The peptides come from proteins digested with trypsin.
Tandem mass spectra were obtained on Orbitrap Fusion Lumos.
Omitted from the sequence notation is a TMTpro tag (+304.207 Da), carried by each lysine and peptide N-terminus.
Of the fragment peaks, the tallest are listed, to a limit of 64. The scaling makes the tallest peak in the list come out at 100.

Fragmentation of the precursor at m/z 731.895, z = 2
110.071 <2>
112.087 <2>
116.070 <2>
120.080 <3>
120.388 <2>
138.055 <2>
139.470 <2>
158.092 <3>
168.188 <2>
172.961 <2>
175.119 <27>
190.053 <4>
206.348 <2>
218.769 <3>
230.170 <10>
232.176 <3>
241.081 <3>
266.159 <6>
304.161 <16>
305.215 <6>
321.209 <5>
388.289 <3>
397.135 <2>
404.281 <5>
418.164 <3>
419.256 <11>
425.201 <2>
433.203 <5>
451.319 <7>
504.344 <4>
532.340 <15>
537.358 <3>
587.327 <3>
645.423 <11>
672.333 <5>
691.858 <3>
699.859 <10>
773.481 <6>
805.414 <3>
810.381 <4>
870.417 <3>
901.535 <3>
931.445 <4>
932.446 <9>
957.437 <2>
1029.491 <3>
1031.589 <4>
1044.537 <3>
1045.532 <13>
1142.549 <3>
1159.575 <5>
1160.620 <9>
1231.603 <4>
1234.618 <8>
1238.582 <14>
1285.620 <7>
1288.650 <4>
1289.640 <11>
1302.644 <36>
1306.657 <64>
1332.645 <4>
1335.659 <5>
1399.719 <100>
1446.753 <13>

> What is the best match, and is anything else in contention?
NLLQQEEER
Reliability: 99%
Other candidates: none

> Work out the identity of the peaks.
112.087 [Imm-R-NH3] | 158.092 [y_1-NH3] | 175.119 [y_1] | 304.161 [y_2] | 305.215 [tag ion] | 419.256 [b_1] | 433.203 [y_3] | 504.344 [a_2] | 532.340 [b_2] | 645.423 [b_3] | 773.481 [b_4] | 901.535 [b_5] | 931.445 [y_7] | 1044.537 [y_8]

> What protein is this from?
Microtubule-associated protein (Map4, A0A0G2JFH2), residues 240 to 248.

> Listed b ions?
b1, b2, b3, b4 and b5.

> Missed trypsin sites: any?
Count: 0.